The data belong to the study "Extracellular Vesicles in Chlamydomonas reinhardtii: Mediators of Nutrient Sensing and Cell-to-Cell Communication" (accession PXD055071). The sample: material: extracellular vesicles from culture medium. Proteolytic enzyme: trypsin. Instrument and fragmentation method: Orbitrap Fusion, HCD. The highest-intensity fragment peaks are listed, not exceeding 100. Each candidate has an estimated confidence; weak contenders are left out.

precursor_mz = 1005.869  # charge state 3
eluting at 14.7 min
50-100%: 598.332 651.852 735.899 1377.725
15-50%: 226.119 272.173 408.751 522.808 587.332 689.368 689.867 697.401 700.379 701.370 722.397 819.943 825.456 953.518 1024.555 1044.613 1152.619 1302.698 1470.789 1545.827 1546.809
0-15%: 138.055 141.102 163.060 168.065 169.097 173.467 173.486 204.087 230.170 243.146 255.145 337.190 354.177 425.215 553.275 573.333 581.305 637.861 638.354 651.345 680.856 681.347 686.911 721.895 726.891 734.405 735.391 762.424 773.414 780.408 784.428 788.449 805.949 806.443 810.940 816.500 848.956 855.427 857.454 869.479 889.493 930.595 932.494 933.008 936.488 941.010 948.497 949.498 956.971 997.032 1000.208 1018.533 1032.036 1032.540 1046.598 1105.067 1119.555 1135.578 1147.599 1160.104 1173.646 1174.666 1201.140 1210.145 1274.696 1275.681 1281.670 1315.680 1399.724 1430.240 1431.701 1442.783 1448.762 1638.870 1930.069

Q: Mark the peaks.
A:
mz,ion
272.173,y2 +PR
598.332,y5 +PTQ
697.401,y6 +V
825.456,y7 +Q
953.518,y8 +Q
1024.555,y9 +A
1152.619,y10 +Q
1377.725,y12 +PQ
689.368,y12²⁺
1448.762,y13 +A
1545.827,y14 +P
773.414,y14²⁺
857.454,y16²⁺ +PA
816.500,b4
408.751,b4²⁺
1044.613,b6 +LD
522.808,b6²⁺
1173.646,b7 +E
587.332,b7²⁺
1302.698,b8 +E
651.852,b8²⁺
700.379,b9²⁺ +P
1470.789,b10 +A
735.899,b10²⁺
784.428,b11²⁺ +P
1638.870,b12 +A
819.943,b12²⁺
932.494,b14²⁺ +PQ
1032.036,b16²⁺ +QA
1160.104,b18²⁺ +QQ
255.145,y2-NH3
581.305,y5-NH3
936.488,y8-NH3
1135.578,y10-NH3
680.856,y12-NH3²⁺
726.891,b10-H2O²⁺
810.940,b12-H2O²⁺
1274.696,a8
1442.783,a10
141.102,int. PA-CO
169.097,int. PA
226.119,int. PQ
337.190,int. PAPA
354.177,int. PQQ
425.215,int. APQQ
553.275,int. PQQAQ
230.170,intact tag
689.867,y12²⁺ isotope
1032.540,b16²⁺ isotope

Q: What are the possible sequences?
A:
  (+229.16)-GGK(+229.16)DLDEEPAPAPQQAQQVPTQPR (99%)

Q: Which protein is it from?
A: Uncharacterized protein (CHLRE_09g399701v5, A0A2K3DEX7), residues 693 to 716.